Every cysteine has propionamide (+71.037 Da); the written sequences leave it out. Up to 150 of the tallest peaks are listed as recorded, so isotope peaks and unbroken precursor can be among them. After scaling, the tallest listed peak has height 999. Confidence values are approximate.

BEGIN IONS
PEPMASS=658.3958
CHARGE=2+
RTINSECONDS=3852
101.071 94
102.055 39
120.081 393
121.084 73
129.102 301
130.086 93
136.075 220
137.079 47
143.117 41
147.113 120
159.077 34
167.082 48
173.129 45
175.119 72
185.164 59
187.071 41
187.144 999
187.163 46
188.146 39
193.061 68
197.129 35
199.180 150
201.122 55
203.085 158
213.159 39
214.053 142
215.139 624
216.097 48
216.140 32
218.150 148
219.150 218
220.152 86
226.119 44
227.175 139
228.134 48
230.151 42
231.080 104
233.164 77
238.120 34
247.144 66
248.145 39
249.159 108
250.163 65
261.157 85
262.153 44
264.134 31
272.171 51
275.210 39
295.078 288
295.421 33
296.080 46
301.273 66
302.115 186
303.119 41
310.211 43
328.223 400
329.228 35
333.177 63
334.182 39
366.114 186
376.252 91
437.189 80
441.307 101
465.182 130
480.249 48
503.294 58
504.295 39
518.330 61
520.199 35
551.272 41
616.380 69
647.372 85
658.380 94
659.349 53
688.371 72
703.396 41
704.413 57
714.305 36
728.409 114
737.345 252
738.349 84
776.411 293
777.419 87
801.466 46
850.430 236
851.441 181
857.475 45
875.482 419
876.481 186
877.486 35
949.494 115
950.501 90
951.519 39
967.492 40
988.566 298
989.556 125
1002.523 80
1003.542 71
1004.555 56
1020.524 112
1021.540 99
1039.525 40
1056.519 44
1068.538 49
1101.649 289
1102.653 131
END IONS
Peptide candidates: {"TILLVEEAATKK": "confident"}
Modifications: none
Formula: C59H106N14O19
Calculated monoisotopic mass: 1314.7759 Da
Observed mass: 1314.777 Da
Order taken from the database: T1-I2
Identified fragments:
- y1, 147.113
- y2, 275.210
- y3, 376.252
- y5, 518.330
- y6, 647.372
- y7, 776.411
- y8, 875.482
- y9, 988.566
- y10, 1101.649
- b2, 215.139
- b3, 328.223
- b4, 441.307
- y1-H2O, 129.102
- y1-NH3, 130.086
- y8-H2O, 857.475
- b2-H2O, 197.129
- b3-H2O, 310.211
- a2, 187.144
- imm. E, 102.055
- a2 iso1, 188.146
- b2 iso1, 216.140
- b3 iso1, 329.228
- y7 iso1, 777.419
- y8 iso1, 876.481
- y8 iso2, 877.486
- y10 iso1, 1102.653

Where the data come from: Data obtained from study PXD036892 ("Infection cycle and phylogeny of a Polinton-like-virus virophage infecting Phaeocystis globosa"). The sample: method: Q Exactive HF. The proteins had been digested by trypsin. Fragmentation = HCD.